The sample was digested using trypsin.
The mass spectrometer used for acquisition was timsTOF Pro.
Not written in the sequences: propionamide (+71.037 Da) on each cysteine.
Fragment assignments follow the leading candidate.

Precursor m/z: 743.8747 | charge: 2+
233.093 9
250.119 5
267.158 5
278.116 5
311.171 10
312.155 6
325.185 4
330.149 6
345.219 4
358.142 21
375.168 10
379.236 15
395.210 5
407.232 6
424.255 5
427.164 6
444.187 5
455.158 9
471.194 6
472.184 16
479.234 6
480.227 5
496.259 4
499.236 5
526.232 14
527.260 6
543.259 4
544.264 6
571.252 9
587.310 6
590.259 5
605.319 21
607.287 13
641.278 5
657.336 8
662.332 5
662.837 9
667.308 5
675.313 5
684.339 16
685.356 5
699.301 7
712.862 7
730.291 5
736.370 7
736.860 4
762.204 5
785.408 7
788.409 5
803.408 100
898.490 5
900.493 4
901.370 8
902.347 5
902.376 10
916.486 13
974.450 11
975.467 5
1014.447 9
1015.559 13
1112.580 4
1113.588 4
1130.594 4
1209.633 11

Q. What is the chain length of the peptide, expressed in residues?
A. 13 residues in total.

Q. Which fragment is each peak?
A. y4 = 479.234; y5 +Q = 607.287; y7 +PV = 803.408; y8 +L = 916.486; y9 +V = 1015.559; y10 +N(-nh3) = 1112.580; y11 +P = 1209.633; y11++ = 605.319; y12++ +N = 662.332; b2 +YN = 278.116; b3 +P = 375.168; b4 +N(-nh3) = 472.184; b5 +V = 571.252; b6 +L = 684.339; y5-NH3 = 590.259; y7-H2O = 785.408; y8-H2O = 898.490; b3-NH3 = 358.142; b4-NH3 = 455.158; b6-NH3 = 667.308; a2 = 250.119; a4 = 444.187; a5 = 543.259; PVQ internal = 325.185; PN(-nh3)VL internal = 407.232; PVQC internal = 499.236; y10 isotope = 1113.588

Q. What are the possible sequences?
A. YNPN(-nh3)VLPVQCTGK
Est. probability: 90%
Next best: none

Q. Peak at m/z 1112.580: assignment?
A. m/z 1112.580 = y10; the last 10 residues (NVLPVQCTGK), charge 1+.